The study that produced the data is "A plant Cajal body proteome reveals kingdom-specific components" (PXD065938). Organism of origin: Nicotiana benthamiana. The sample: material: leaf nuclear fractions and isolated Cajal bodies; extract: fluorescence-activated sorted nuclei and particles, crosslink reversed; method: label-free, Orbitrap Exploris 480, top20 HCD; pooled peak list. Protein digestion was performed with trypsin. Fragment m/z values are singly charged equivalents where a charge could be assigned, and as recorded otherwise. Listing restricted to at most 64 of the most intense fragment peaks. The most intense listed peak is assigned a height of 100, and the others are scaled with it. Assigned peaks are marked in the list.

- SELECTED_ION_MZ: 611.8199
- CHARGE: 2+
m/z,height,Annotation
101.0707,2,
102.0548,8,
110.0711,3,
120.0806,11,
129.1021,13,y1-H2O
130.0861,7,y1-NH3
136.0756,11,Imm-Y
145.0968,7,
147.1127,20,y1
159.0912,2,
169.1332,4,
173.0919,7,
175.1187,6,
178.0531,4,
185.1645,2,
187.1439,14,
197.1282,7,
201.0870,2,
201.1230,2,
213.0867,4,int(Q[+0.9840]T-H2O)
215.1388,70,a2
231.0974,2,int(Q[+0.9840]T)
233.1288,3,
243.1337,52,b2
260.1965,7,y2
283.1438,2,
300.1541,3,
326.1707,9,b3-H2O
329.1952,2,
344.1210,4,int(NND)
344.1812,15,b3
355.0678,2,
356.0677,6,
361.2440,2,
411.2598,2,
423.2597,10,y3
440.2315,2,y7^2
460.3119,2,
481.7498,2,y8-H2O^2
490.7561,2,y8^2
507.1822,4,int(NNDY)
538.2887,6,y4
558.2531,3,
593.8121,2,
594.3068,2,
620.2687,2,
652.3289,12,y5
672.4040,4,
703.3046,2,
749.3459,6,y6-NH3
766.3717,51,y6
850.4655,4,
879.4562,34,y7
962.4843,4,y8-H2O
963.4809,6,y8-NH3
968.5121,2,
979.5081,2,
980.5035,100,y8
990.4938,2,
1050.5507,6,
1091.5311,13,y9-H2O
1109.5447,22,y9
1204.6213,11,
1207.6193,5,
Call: LQ[+0.9840]TLNNDYLK
Conf.: high
Next best: nothing close
Modified residues: deamidation on Q2; Matched intensity: 76%; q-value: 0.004; Protein: Spindle assembly checkpoint component mad1 isoform X1 (LOC104238547, A0A1U7XK23); Residues: 83-92; Neutral mass: 1221.625 Da